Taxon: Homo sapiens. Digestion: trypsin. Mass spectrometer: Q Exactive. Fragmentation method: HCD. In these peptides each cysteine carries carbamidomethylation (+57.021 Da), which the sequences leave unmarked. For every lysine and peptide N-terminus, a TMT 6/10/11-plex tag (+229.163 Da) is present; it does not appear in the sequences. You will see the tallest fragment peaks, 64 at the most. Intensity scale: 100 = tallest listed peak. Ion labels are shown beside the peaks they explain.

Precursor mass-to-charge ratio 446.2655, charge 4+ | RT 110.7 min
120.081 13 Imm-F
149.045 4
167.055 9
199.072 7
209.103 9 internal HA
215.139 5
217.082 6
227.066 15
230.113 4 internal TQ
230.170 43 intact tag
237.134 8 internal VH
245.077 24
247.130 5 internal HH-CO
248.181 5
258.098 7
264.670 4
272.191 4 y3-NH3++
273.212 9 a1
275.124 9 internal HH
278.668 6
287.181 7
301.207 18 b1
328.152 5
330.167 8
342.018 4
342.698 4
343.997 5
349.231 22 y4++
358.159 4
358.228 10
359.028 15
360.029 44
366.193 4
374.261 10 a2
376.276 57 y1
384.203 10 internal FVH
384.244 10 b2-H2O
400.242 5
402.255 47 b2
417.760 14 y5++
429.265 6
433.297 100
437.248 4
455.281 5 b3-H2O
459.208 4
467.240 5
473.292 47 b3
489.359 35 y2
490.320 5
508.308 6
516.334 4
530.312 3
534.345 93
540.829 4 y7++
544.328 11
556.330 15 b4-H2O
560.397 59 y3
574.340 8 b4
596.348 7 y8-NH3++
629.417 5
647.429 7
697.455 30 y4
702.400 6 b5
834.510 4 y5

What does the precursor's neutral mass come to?
1781.033 Da. Working: subtract the proton mass 1.00728 from the m/z, then multiply by 4.

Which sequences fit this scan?
ATATQFVHHALK (very high, 99%)

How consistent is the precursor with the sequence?
Computed m/z 446.2661, giving -1.4 ppm error.